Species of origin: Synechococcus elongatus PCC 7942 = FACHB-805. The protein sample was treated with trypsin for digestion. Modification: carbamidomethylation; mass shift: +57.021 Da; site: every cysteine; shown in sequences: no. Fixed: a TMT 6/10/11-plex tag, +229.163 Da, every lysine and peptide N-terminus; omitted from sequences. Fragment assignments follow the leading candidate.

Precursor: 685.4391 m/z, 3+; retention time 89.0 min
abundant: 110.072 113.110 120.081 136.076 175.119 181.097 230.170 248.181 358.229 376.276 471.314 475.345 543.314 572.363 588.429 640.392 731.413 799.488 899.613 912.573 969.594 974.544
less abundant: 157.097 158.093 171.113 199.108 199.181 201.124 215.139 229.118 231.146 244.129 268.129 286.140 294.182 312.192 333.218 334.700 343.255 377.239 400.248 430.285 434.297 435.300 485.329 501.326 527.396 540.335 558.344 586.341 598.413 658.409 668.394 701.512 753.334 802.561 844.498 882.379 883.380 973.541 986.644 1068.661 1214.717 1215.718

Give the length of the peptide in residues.
Peptide length = 15 residues.

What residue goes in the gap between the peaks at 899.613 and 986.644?
Observed difference: 87.031. Matching residue: serine (S). Residue mass: 87.032.

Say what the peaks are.
376.276 y(1); 475.345 y(2); 588.429 y(3); 701.512 y(4); 802.561 y(5); 899.613 y(6); 986.644 y(7); 358.229 b(1); 471.314 b(2); 558.344 b(3); 799.488 b(5); 912.573 b(6); 969.594 b(7); 1068.661 b(8); 540.335 b(3)-H2O; 668.394 b(4)-H2O; 244.129 internal GVS; 268.129 internal SPT-H2O; 286.140 internal SPT; 294.182 internal PTL-H2O; 312.192 internal PTL; 230.170 whole tag

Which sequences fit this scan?
QLSQLLGVSPTLIVK
Estimated confidence: confident, 99%

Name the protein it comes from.
Transcriptional regulator, XRE family (Synpcc7942_0940, Q31PP9), residues 46 to 60.